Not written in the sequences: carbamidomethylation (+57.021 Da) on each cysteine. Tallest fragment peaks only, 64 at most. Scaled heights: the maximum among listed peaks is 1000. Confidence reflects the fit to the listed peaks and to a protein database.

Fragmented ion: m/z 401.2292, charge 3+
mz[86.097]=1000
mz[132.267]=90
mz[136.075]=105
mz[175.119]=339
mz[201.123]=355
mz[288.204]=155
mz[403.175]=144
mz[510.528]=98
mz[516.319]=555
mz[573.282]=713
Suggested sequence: MRDIGIDIIR
How sure: 0.99
Could also be: none in contention
Modified residues: none | Calculated monoisotopic mass: 1200.6649 Da | Mass error: +0.7 ppm | Cleavages seen: 5 of 9 | From protein: Carbamoyl phosphate synthase large chain (carB, A0AAJ5VEA5) | Position in protein: 264-273 | Precursor neutral mass: 1200.666 Da | Residues whose order the peaks leave open: M1-D3, I4-G5, D7-I8
Assigned peaks: 175.119 is y1, 288.204 is y2, 516.319 is y4, 403.175 is b3, 573.282 is b5, 86.097 is L/I immonium

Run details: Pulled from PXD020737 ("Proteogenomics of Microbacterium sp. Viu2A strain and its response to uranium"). The sample was prepared from Microbacterium sp. The sample: strain: Viu2A. Peptides were generated by digestion with trypsin. Note that the instrument was Q Exactive HF.